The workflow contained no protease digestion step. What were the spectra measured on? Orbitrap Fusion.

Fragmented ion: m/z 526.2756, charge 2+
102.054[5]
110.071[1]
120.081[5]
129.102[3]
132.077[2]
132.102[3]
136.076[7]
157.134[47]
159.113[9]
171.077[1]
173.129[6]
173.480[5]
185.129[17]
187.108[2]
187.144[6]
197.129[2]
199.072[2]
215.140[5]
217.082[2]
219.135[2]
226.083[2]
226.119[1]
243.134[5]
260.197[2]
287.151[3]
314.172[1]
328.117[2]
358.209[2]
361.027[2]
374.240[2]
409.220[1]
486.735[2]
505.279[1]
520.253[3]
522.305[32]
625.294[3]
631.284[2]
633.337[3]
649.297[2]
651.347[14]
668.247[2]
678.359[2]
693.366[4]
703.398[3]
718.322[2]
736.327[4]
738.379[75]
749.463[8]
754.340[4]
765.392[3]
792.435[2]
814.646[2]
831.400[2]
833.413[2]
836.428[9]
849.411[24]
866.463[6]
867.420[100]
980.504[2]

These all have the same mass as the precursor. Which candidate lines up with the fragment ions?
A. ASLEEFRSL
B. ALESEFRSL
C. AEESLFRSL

B, ALESEFRSL. Totals of matched b and y ions: 6 for A, 10 for B and 5 for C.

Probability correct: 99%
Annotated peaks:
imm(E): 102.05
imm(F): 120.08
y1: 132.10
a2: 157.13
b2: 185.13
internal ES-H2O: 199.07
internal LE-CO: 215.14
internal ES: 217.08
y2: 219.14
internal LE: 243.13
b3: 314.17
y3-NH3: 358.21
y4-NH3: 505.28
internal SEFR: 520.25
y4: 522.31
y5-H2O: 633.34
y5: 651.35
y6: 738.38
b7: 833.41
y7-H2O: 849.41
y7: 867.42
y8: 980.50